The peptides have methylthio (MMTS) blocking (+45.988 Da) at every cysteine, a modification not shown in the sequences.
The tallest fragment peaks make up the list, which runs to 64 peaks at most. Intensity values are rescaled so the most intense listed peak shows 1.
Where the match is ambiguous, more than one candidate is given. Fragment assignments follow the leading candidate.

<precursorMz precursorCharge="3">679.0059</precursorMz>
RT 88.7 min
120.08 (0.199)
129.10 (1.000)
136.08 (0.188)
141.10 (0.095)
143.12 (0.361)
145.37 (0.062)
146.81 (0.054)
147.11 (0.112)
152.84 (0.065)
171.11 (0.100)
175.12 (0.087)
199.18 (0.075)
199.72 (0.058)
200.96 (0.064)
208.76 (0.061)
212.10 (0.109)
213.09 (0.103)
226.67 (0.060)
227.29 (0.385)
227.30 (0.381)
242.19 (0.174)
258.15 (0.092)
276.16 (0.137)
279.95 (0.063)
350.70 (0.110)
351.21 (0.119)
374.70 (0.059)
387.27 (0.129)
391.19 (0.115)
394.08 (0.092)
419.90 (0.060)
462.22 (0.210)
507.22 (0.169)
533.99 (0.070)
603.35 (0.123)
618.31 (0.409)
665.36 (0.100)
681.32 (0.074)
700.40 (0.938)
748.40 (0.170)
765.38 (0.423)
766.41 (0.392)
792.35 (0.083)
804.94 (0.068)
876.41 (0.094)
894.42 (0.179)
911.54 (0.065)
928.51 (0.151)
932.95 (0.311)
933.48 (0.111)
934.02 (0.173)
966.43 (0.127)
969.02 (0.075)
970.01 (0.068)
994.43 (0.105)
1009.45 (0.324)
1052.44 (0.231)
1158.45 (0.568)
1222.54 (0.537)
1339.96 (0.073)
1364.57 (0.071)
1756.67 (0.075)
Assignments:
y1 +R: 175.12
y3 +VL: 387.27
y5 +TD: 603.35
y6 +P: 700.40
y6++: 350.70
y8 +DI: 928.51
y17++: 932.95
b2 +AV: 171.11
b3 +S: 258.15
b10: 994.43
b12 +LD: 1222.54
a2: 143.12
a10: 966.43
internal-PGG: 212.10
Imm-Y: 136.08
First choice: AVSGRPGGCYLDIPTDVLR - secure, 99%
Mods: only the fixed ones; Formula: C87H143N25O27S2; Monoisotopic mass: 2034.0027 Da; Mass error: -3.3 ppm; Explained intensity: 31%; Observed mass: 2033.996 Da; Stretches of unproven order: A1-V2, G4-Y10, T15-D16, V17-L18

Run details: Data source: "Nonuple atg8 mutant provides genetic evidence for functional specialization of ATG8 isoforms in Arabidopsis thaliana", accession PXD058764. Sample source (organism): Arabidopsis thaliana. Sample details: strain: Col-0; material: seedlings, 7-day-old; extract: streptavidin pull-down of biotinylated proteins, on-bead trypsin digest. Protease: trypsin. Note that the data were acquired on Orbitrap Exploris 480 with HCD fragmentation.